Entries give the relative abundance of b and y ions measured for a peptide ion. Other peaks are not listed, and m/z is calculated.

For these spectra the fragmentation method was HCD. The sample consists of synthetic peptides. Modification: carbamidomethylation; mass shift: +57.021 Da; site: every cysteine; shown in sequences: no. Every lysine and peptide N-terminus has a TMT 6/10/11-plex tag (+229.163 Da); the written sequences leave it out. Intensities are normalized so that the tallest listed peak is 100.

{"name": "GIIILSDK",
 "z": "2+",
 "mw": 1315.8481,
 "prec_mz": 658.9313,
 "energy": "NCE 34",
 "masses": [287.192,376.276,400.276,491.303,513.360,578.335,626.444,691.419,739.528,804.503,826.560,917.587,941.587,1030.671],
 "heights": [23.0,100.0,58.0,12.0,60.0,39.0,53.0,46.0,28.0,31.0,6.0,24.0,31.0,4.0],
 "label": ["b1","y1","b2","y2","b3","y3","b4","y4","b5","y5","b6","y6","b7","y7"]}

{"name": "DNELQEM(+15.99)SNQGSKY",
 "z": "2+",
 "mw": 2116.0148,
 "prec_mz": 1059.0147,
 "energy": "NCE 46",
 "masses": [345.197,459.240,539.339,588.283,626.371,683.393,701.367,811.451,829.425,925.494,958.468,1012.526],
 "heights": [76.0,47.0,20.0,100.0,11.0,17.0,33.0,5.0,28.0,7.0,11.0,4.0],
 "label": ["b1","b2","y2","b3","y3","y4","b4","y5","b5","y6","b6","y7"]}

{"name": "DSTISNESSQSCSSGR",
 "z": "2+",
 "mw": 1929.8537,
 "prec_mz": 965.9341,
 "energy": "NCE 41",
 "masses": [175.119,232.140,345.197,406.204,432.229,533.277,566.235,646.361,653.267,733.393,847.436,955.390,976.478,1063.510,1084.432,1198.475,1285.507,1398.591,1499.639,1586.671],
 "heights": [43.0,15.0,87.0,25.0,53.0,100.0,13.0,65.0,15.0,26.0,29.0,33.0,18.0,19.0,18.0,19.0,26.0,12.0,12.0,24.0],
 "label": ["y1","y2","b1","y4","b2","b3","y5","b4","y6","b5","b6","y9","b7","b8","y10","y11","y12","y13","y14","y15"]}

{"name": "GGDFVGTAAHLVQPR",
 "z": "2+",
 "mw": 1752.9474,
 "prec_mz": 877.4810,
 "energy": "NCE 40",
 "masses": [175.119,272.172,287.192,344.213,400.230,459.240,499.299,571.793,606.308,612.383,628.335,677.869,705.377,741.899,749.442,762.398,820.479,863.446,891.516,934.483,992.564,1005.520,1049.585,1142.579,1295.722,1410.749],
 "heights": [31.0,30.0,8.0,7.0,11.0,100.0,9.0,35.0,36.0,9.0,12.0,5.0,20.0,4.0,8.0,12.0,5.0,14.0,8.0,23.0,5.0,54.0,18.0,6.0,18.0,4.0],
 "label": ["y1","y2","b1","b2","y3","b3","y4","b10^2+","b4","y5","b11^2+","b12^2+","b5","b13^2+","y6","b6","y7","b7","y8","b8","y9","b9","y10","b10","y12","y13"]}

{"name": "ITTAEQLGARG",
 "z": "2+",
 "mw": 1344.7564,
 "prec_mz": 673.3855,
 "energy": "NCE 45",
 "masses": [232.140,303.178,343.254,360.199,444.302,473.283,545.350,601.342,616.387,730.384,745.429,801.421,873.488,902.469,1003.517],
 "heights": [25.0,18.5,100.0,28.3,43.5,23.9,76.1,47.8,84.8,6.5,60.9,12.0,23.9,10.9,8.7],
 "label": ["y2","y3","b1","y4","b2","y5","b3","y6","b4","y7","b5","y8","b6","y9","y10"]}

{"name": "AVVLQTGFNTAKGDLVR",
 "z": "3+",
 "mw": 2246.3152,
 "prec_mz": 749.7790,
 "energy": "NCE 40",
 "masses": [175.119,274.187,301.207,387.271,400.276,458.793,494.311,499.344,502.298,544.835,559.320,601.856,612.428,675.391,703.901,740.487,754.425,818.454,841.534,845.009,873.519,874.996,898.556,916.578,924.531,931.033,974.065,987.615,1037.109,1045.624,1088.662,1159.667,1202.705,1260.715,1331.752,1349.774,1406.795,1507.843,1635.902,1748.986,1861.058],
 "heights": [60.0,6.0,74.0,71.0,86.0,2.0,4.0,100.0,4.0,4.0,11.0,4.0,56.0,3.0,5.0,27.0,8.0,7.0,8.0,2.0,1.0,10.0,12.0,6.0,8.0,14.0,5.0,9.0,6.0,22.0,7.0,3.0,9.0,1.0,2.0,6.0,12.0,11.0,5.0,4.0,1.0],
 "label": ["y1","y2","b1","y3","b2","y6^2+","y7^2+","b3","y4","y8^2+","y5","y9^2+","b4","y10^2+","y11^2+","b5","y12^2+","y13^2+","b6","b12^2+","b13^2+","y14^2+","b7","y6","y15^2+","b14^2+","y16^2+","y7","b16^2+","b8","y8","b9","y9","b10","b11","y10","y11","y12","y13","y14","b14"]}